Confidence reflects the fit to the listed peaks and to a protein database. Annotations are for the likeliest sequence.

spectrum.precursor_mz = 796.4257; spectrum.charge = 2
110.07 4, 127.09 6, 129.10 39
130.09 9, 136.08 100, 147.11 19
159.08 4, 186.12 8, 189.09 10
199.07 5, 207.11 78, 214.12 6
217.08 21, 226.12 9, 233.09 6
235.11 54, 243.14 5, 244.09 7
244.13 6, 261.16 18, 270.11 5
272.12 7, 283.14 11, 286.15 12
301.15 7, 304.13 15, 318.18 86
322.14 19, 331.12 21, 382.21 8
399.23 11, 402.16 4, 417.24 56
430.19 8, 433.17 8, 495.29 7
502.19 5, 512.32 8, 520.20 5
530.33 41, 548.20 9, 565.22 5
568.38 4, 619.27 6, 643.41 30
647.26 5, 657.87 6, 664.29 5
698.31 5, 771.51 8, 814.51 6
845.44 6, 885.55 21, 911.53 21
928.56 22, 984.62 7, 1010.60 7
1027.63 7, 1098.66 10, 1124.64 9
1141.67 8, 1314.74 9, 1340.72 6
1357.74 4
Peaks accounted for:
  129.10 y1-H2O
  130.09 y1-NH3
  136.08 Y immonium
  147.11 y1
  159.08 int. AS
  186.12 int. NV-CO
  189.09 int. SE-CO
  199.07 int. SE-H2O
  207.11 a2
  214.12 int. NV
  217.08 int. SE
  235.11 b2
  243.14 y2-H2O
  244.09 int. EN
  244.13 y2-NH3
  261.16 y2
  286.15 int. NK[Carbamyl]
  301.15 y3-NH3
  304.13 b3-H2O
  318.18 y3
  322.14 b3
  331.12 int. SEN
  399.23 y4-H2O
  402.16 int. ASEN
  417.24 y4
  430.19 int. SENV
  433.17 b4-H2O
  512.32 int. NK[Carbamyl]LL
  530.33 y5
  548.20 b5-NH3
  565.22 b5
  643.41 y6
  647.26 b6-NH3
  664.29 b6
  814.51 y7
  911.53 y8-NH3
  928.56 y8
  1010.60 y9-NH3
  1027.63 y9
  1124.64 y10-NH3
  1141.67 y10
  1340.72 y12-NH3
  1357.74 y12
Proposed sequence: YASENVNK[Carbamyl]LLVGNK
Conf.: firm
Lower-ranked matches: -
Mods: carbamylation on K8; Chemical formula: C69H114N20O23; Error: +0.2 ppm; Cleavages seen: 12 of 13; Order not shown by the fragments: Y1-A2

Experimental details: The sample under study is from Homo sapiens. Conditions of this sample: clinical group: histologically normal; time: adult; material: adrenal gland; extract: SDS-PAGE gel protein fractionation; method: gel fractionation, LTQ Orbitrap Velos; fraction: 21. Proteins were subjected to digestion with trypsin. Fragmentation type: HCD.